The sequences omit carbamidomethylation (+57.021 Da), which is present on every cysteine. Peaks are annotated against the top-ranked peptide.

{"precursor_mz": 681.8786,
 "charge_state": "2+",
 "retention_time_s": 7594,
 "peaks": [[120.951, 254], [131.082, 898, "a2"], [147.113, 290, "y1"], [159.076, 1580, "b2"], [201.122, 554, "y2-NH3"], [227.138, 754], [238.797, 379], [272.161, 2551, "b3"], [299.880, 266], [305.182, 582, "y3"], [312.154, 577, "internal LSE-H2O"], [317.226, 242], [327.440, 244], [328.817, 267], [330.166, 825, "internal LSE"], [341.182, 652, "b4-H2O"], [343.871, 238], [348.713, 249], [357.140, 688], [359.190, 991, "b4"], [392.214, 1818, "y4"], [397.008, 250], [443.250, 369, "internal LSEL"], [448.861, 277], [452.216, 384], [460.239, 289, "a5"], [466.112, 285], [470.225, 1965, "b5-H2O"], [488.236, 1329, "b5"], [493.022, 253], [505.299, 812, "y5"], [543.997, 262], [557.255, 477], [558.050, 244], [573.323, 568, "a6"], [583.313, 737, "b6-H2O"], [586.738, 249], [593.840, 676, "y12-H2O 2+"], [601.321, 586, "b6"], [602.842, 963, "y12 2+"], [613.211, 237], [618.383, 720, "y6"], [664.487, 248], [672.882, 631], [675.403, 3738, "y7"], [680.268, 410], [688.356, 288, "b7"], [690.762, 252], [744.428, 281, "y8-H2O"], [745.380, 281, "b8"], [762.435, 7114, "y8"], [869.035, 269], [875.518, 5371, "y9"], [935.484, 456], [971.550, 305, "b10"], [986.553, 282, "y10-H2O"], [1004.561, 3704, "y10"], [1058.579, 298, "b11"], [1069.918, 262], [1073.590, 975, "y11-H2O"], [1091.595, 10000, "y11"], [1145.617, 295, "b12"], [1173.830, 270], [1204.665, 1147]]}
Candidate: SALSELSGLISSAK
Probability: 99%
Molecular formula: C58H103N15O22
Calculated monoisotopic mass: 1361.7402 Da
Precursor error: +1.8 ppm
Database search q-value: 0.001
Protein match: Cytochrome b-c1 complex subunit 2, mitochondrial (QCR2, P07257)
Protein's organism: Saccharomyces cerevisiae
Neutral mass: 1361.743 Da
Peptide ends: one end was not made by the enzyme
Stretches of unproven order: S1-A2

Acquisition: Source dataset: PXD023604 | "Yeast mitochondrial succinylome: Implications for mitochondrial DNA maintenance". The biological material was derived from Saccharomyces cerevisiae. Mitoplast proteins acetone-precipitated, reduced, alkylated, trypsin-digested, oxidised with H2O2, C18 SPE; 5% kept for protein background, 95% enriched with anti-succinyllysine antibody resin; LC-MS/MS on LTQ Orbitrap Elite. Sample details: material: mitochondria (mitoplasts); genotype: wild type; extract: anti-succinyllysine enrichment. Proteolysis: trypsin. Instrument: LTQ Orbitrap Elite (fragmentation by HCD).